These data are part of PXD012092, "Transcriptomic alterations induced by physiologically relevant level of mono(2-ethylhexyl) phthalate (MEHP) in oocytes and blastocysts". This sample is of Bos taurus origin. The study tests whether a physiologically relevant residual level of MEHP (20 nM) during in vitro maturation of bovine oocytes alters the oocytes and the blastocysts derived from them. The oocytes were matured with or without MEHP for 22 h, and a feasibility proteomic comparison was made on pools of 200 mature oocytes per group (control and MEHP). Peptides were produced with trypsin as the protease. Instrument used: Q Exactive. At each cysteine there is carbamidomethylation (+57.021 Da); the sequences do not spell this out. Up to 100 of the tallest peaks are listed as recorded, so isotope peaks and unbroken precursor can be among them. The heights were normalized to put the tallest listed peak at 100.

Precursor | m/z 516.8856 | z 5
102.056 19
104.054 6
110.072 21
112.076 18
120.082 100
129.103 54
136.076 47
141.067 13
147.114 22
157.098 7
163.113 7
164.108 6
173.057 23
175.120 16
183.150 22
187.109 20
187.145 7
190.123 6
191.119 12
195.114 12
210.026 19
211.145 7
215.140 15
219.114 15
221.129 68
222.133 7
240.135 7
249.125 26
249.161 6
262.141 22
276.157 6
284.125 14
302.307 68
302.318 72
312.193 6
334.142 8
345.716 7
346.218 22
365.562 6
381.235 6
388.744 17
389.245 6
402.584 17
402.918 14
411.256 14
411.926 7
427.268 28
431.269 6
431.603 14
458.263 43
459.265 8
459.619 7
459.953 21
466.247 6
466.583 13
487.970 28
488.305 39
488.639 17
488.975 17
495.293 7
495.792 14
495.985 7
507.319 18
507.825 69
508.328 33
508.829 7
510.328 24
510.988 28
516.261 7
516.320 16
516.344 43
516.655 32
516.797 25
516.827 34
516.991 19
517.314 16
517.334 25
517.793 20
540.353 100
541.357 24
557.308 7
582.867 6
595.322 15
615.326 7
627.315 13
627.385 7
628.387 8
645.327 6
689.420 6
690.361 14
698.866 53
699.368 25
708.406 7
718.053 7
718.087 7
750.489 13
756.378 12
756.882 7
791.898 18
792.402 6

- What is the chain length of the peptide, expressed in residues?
  Its length is 23 residues.

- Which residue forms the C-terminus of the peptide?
  Lysine, i.e. K.

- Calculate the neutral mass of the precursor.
  Taking the proton mass 1.00728 off the m/z and then multiplying by 5 gives 2579.392 Da.

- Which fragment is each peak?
  Imm-H at 110.072, Imm-F at 120.082, y1-H2O at 129.103, Imm-Y at 136.076, y1 at 147.114, b2-NH3 at 240.135, y2 at 262.141, int(ADP) at 284.125, int(PLT) at 312.193, int(FAD) at 334.142, b4 at 427.268, y4 at 458.263, int(PLTF) at 459.265, y12+++ at 466.247, b5 at 540.353, b5 isotope at 541.357, y9++ at 557.308, y5 at 595.322, int(PLTFAD) at 645.327, y12++ at 698.866, y12++ isotope at 699.368, y6 at 708.406, b7 at 750.489, y13++ at 756.378, y13++ isotope at 756.882, y14++ at 791.898, y14++ isotope at 792.402

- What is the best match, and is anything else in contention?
    KQGLLPLTFADPADYNKIHPVDK (99%)

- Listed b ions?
  b4, b5 and b7.

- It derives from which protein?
  Aconitate hydratase, mitochondrial (ACO2, P20004), residues 701 to 723.

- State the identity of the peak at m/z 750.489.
  That's b7 at m/z 750.489, in other words the first 7 residues (KQGLLPL), charge 1+.